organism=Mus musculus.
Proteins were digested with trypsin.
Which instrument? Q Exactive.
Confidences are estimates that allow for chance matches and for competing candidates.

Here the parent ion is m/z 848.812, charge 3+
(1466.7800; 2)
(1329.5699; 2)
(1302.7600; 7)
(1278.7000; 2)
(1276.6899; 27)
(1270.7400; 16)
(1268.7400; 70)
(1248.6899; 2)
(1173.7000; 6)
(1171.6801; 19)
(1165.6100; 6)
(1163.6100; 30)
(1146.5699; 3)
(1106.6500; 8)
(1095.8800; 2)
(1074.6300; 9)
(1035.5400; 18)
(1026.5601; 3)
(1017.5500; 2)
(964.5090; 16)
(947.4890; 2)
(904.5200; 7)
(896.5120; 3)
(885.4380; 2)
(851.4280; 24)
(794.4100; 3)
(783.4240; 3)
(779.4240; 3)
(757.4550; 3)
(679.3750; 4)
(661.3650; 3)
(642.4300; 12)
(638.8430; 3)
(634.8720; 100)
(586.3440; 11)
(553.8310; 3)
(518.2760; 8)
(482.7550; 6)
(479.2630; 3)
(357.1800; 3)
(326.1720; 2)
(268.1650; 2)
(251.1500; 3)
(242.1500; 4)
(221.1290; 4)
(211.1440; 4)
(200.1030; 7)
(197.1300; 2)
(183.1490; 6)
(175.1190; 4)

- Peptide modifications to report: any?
  Yes. Modification list: deamidation on N7.

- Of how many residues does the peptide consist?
  It has 24 residues.

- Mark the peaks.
    175.12 y1 +R
  642.43 y6
  757.46 y7 +D
  904.52 y8 +F
  1074.63 y10 +GL
  1171.68 y11 +P
  586.34 y11²⁺
  1268.74 y12 +P
  634.87 y12²⁺
  251.15 b2 +HL
  479.26 b4 +DL
  679.38 b6 +SI
  794.41 b7 +N(+0.98)
  851.43 b8 +G
  964.51 b9 +L
  482.76 b9²⁺
  1035.54 b10 +A
  518.28 b10²⁺
  1163.61 b11 +Q
  1276.69 b12 +L
  638.84 b12²⁺
  661.37 b6-H2O
  947.49 b9-NH3
  1146.57 b11-NH3
  1248.69 a12
  183.15 int LP-CO
  200.10 int AQ
  211.14 int LP
  242.15 int QL
  268.17 int PGL

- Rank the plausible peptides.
  1. HLDLSIN(+0.98)GLAQLPPGLFDGLLALR (prob. 98%)

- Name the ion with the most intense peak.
  The ion observed at m/z 634.8720 is y12²⁺. It represents the last 12 residues (PPGLFDGLLALR), charge 2+.

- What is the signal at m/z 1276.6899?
  At m/z 1276.6899: b12, corresponding to the first 12 residues (HLDLSINGLAQL), charge 1+.

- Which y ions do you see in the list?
  y1, y6, y7, y8, y10, y11 and y12.